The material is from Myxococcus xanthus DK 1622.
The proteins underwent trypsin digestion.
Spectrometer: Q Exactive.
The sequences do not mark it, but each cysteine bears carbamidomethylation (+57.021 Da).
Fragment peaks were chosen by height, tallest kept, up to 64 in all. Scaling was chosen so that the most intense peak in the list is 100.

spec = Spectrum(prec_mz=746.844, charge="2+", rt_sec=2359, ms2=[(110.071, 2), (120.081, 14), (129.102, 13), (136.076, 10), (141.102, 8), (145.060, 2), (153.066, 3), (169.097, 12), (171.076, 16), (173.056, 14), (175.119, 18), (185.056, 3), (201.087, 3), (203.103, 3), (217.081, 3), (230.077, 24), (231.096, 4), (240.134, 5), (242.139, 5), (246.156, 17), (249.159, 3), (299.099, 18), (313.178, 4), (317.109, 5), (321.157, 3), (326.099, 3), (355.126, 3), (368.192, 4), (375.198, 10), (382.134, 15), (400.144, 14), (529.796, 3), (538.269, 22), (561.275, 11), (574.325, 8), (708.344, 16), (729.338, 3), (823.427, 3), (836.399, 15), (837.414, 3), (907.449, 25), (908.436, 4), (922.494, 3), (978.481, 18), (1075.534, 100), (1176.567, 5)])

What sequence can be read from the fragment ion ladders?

Precursor neutral mass is 1491.673 Da (m/z 746.844, charge state 2+).

In the y series, reading runs from the C-terminus and begins at water plus a proton (19.018):
y1 175.119: +156.101 = R
y2 246.156: +71.037 = A
y3 375.198: +129.042 = E
y4 561.275: +186.077 = W
y5 708.344: +147.069 = F
y6 836.399: +128.055 = Q
y7 907.449: +71.050 = A
y8 978.481: +71.032 = A
y9 1075.534: +97.053 = P
y10 1176.567: +101.033 = T
The whole peptide (MH+) lies 316.11 above the last y ion, matching maybe C(+57.02) + R; order not shown

b ladder as read from the N-terminus, with a proton (1.007) as the base:
b2 173.056: +172.049 = maybe D + G; order not shown
b3 230.077: +57.021 = G
b4 317.109: +87.032 = S

Sequence with mass gaps: [172.049 Da]GSTPAAQFWEAR.

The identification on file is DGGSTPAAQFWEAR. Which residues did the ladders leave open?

Gap 172.049 -> DG (172.048)
Total: 1491.674 Da calculated, 1491.673 Da from the precursor.

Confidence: very strong
Ion assignments:
| m/z | ion |
|---|---|
| 120.081 | imm(F) |
| 141.102 | internal-PA-CO |
| 145.060 | a(2) |
| 169.097 | internal-PA |
| 173.056 | b(2) |
| 175.119 | y(1) |
| 201.087 | internal-EA |
| 230.077 | b(3) |
| 240.134 | internal-PAA |
| 246.156 | y(2) |
| 299.099 | b(4)-H2O |
| 317.109 | b(4) |
| 368.192 | internal-PAAQ |
| 375.198 | y(3) |
| 400.144 | b(5)-H2O |
| 538.269 | y(9)++ |
| 561.275 | y(4) |
| 708.344 | y(5) |
| 836.399 | y(6) |
| 907.449 | y(7) |
| 978.481 | y(8) |
| 1075.534 | y(9) |
| 1176.567 | y(10) |